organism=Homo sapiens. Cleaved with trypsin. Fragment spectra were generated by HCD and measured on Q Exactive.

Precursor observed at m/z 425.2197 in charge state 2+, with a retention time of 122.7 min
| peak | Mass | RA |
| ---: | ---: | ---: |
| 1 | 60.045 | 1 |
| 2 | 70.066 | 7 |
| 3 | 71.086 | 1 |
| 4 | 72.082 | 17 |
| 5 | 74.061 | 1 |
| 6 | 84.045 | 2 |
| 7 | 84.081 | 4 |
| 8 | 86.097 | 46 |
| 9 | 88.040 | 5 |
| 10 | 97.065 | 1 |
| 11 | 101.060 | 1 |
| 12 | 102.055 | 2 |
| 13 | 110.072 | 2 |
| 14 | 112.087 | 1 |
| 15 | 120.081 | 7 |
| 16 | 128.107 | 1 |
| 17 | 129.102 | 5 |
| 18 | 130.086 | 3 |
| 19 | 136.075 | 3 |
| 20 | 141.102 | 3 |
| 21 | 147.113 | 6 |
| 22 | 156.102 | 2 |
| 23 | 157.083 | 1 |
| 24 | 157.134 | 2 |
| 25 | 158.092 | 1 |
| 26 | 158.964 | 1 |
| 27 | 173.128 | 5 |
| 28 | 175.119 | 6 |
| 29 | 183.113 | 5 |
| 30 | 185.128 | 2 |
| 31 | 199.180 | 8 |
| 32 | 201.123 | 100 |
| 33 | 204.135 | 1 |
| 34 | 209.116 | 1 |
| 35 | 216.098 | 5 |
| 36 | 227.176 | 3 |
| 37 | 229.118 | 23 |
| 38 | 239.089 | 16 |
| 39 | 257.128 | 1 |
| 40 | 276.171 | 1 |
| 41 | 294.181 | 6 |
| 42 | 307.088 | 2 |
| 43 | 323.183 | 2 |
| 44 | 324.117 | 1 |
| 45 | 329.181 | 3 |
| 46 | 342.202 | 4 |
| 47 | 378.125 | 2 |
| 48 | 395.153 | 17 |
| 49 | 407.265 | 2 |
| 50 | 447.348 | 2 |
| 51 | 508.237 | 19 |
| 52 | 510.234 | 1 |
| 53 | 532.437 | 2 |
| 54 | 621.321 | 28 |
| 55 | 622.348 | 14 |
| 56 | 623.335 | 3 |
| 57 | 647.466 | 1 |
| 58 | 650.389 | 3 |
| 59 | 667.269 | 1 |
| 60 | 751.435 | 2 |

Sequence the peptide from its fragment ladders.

The precursor appears at m/z 425.2197 with charge 2+; its neutral mass is 848.425 Da.

With water plus a proton (19.018) as the starting point, the y ladder from the C-terminus reads:
y1 175.119: +156.101 = R
y2 324.117: +148.998 = C(+45.99)
y3 395.153: +71.036 = A
y4 508.237: +113.084 = L/I
y5 621.321: +113.084 = L/I
Interval from the last y ion to the full peptide (MH+): 228.11 = possibly D + L/I, or E + V, or M + P (order not shown)

Stepping through the b ions from the N-terminus, beginning from a proton (1.007):
b2 229.118: +228.111 = possibly D + L/I, or E + V, or M + P (order not shown)
b3 342.202: +113.084 = L/I

What the steps support is (228.111 Da)LLAC[Methylthio]R; they leave the rest open. I and L are not distinguished.

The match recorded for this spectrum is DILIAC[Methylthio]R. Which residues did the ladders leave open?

The gap of 228.111 is DI, calculated 228.111.
Its calculated mass is 848.425 Da, and the precursor gives 848.425.

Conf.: very strong
Peak labels: immonium L/I (86.097), a1 (88.040), immonium R-NH3 (112.087), internal IA-CO (157.134), y1-NH3 (158.092), y1 (175.119), internal IA (185.128), internal IL-CO (199.180), a2 (201.123), internal IL (227.176), b2 (229.118), y2-NH3 (307.088), y2 (324.117), b3 (342.202), y3-NH3 (378.125), y3 (395.153), y4 (508.237), y5 (621.321)